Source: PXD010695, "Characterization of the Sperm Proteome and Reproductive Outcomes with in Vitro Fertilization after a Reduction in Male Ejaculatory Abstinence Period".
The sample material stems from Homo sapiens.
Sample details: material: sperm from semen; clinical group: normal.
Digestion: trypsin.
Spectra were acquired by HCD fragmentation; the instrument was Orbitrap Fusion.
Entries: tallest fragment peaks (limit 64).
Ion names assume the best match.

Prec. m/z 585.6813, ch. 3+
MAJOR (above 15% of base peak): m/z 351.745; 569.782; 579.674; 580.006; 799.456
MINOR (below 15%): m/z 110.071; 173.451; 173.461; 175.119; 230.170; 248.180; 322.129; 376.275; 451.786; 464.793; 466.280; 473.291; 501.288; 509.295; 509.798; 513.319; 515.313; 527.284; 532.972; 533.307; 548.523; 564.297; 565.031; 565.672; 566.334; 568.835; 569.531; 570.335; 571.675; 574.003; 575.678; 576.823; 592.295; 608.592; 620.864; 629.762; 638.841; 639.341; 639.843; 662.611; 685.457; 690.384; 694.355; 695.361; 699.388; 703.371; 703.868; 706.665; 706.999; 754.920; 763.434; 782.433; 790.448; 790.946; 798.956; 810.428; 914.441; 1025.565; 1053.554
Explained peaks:
y1 +K(tmt)	376.275
y4(2+) +GLR	351.745
y6(2+) +PE	464.793
y9(2+) +PSQ	620.864
y10(3+) +R	466.280
b2 +(tmt)-ER	515.313
b7	1053.554
b7(2+)	527.284
b10(2+) +GLR	690.384
y4-17	685.457
b5-17	810.428
prec-18(3+)	579.674
prec-17(3+)	580.006
whole tag	230.170
Best hit: (tmt)-ERPSQPEGLRK(tmt) (near certain, 99%)
Elemental formula: C70[13C]8H133N21[15N]2O22
Calculated monoisotopic mass: 1754.0205 Da
Precursor error: +0.9 ppm
Intensity explained: 46%
Cleavages seen: 5 of 10
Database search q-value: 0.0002
Protein: Eukaryotic translation initiation factor 4 gamma 1 (EIF4G1, Q04637)
Position in protein: 1196-1206
Species: Homo sapiens
Order taken from the database: P3-Q5, P6-E7, G8-R10